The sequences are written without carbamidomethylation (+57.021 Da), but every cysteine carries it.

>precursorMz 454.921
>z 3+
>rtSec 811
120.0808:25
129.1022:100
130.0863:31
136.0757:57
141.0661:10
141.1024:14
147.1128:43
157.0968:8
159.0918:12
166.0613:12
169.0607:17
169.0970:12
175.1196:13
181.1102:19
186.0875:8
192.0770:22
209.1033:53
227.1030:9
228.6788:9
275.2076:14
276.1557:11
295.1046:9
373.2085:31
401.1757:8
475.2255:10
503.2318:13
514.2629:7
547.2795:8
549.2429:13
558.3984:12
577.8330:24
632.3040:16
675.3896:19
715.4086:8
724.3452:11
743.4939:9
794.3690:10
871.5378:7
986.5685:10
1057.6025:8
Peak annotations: 147.1128 (y1 +K), 275.2076 (y2 +K), 558.3984 (y5 +GLI), 871.5378 (y9), 986.5685 (y10 +D), 1057.6025 (y11 +A), 577.8330 (y12++ +P), 209.1033 (b2 +AH), 549.2429 (b6), 129.1022 (y1-H2O), 130.0863 (y1-NH3), 181.1102 (a2), 186.0875 (internal-GAG)
Putative peptide: AHPADGAGQGLIKK (confidence 99%)
Elemental formula: C59H99N19O18
Share of listed intensity explained: 47%
Measured neutral mass: 1361.741 Da
Order not shown by the fragments: A1-H2, A7-Q9, G10-I12

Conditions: The peptides come from proteins digested with trypsin. Peptides were fragmented with HCD and the spectra were recorded on Q Exactive HF.